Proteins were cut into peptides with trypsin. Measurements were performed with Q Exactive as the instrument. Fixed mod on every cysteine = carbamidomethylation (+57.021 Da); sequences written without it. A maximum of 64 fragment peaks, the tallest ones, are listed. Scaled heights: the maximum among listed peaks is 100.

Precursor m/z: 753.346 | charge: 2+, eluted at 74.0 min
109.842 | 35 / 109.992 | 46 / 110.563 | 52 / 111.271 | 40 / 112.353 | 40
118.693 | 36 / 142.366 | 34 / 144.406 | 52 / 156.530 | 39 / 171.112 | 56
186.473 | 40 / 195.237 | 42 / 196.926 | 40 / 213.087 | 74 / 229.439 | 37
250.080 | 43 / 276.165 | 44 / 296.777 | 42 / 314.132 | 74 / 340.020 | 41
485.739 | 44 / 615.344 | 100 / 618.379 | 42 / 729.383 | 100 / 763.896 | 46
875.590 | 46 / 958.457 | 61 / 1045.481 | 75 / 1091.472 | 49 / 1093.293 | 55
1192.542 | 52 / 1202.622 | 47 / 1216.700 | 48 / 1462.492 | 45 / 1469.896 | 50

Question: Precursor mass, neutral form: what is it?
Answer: Taking the proton mass 1.00728 off the m/z and then multiplying by 2 gives 1504.677 Da.

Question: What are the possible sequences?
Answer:
- TPDFSNDNPLETR (prob. 0.99)

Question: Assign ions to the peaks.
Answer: 276.165 is y2, 615.344 is y5, 729.383 is y6, 958.457 is y8, 1045.481 is y9, 1192.542 is y10, 314.132 is b3, 171.112 is a2

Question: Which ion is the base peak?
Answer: mz=615.344; ion=y5; description=the last 5 residues (PLETR), charge 1+

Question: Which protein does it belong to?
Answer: Sodium/potassium-transporting ATPase subunit alpha (ATP1A1, A0A671YXF5), residues 227 to 239.

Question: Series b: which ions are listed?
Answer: b3.

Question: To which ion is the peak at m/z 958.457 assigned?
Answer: Identity of m/z 958.457: y8 - the last 8 residues (NDNPLETR), charge 1+.